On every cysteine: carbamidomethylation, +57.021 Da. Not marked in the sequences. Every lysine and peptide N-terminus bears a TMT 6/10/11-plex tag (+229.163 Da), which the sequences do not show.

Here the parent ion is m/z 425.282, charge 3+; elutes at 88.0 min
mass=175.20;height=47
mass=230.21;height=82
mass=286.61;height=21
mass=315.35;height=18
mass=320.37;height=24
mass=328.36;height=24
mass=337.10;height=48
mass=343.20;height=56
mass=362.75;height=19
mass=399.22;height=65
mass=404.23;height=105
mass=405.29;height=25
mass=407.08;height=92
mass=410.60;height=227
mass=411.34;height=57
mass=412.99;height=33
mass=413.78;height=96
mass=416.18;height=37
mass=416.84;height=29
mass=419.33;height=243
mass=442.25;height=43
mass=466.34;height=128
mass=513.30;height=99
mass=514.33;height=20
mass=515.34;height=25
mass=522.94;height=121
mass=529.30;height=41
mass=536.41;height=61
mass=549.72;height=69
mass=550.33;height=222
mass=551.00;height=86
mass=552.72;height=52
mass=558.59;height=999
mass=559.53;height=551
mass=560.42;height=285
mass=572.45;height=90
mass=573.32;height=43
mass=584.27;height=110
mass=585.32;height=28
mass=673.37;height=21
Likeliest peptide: LVAATGKR (prob. 0.98)
Calculated monoisotopic mass: 1272.8284 Da
Share of listed intensity explained: 25%
Backbone bonds with an ion: 5 of 7
Order taken from the database: T5-K7
Annotation: parent-18^3 = 419.33, b7^2 = 550.33, y7^2 = 466.34, b4 = 584.27, b3 = 513.30, y3-17 = 572.45, y1 = 175.20, y3-17 13C = 573.32, b2 = 442.25, y6^2 = 416.84, b4 13C = 585.32, y2-17 = 515.34

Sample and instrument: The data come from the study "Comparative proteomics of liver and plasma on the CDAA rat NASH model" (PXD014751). The sample material stems from Rattus norvegicus. Conditions of this sample: strain: Han Wistar (RjHan:WI); time: 12 weeks on diet; diet: CDAA and CSAA animals mixed in one TMT plex. Protease: trypsin. Instrument = Orbitrap Fusion Lumos; fragmentation = CID. Fragment tolerance: 0.5 m/z.